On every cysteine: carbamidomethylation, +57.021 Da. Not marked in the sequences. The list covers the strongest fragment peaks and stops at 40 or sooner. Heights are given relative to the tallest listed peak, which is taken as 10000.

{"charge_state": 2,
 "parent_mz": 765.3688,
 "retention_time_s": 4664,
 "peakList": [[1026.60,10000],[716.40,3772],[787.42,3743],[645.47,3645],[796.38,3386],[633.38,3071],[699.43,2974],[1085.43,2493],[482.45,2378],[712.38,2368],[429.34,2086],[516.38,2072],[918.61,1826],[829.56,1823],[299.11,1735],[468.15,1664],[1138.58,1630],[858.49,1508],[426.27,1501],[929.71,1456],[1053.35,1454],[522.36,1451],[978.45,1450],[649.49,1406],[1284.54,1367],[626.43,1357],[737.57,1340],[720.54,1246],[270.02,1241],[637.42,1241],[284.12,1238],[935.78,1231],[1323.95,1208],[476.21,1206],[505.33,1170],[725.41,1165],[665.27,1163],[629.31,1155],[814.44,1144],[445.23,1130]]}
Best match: DSVSDPAAAAEAAQAR - 99%
Modifications: none | Precursor error: +7.4 ppm | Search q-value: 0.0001 | Precursor neutral mass: 1528.723 Da | Residues the ladder does not order: D1-D5, P6-A7, A13-Q14, A15-R16
Interpreted peaks:
  445.23 y4
  516.38 y5
  645.47 y6
  716.40 y7
  787.42 y8
  858.49 y9
  1026.60 y11
  814.44 b9
  1085.43 b12
  1284.54 b14
  699.43 y7-17
  284.12 b3-18
  725.41 b8-18
  796.38 b9-18
  1138.58 b13-18
  476.21 a5

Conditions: Species: Leishmania donovani. Recorded for this sample: strain: HU3; material: promastigote cells; time: mid-logarithmic growth phase; medium: RPMI with 10% fetal bovine serum and hemin. Proteolysis was carried out with trypsin. Acquisition instrument: LTQ Orbitrap Velos. Fragment masses are of low resolution, good to about 0.5 m/z.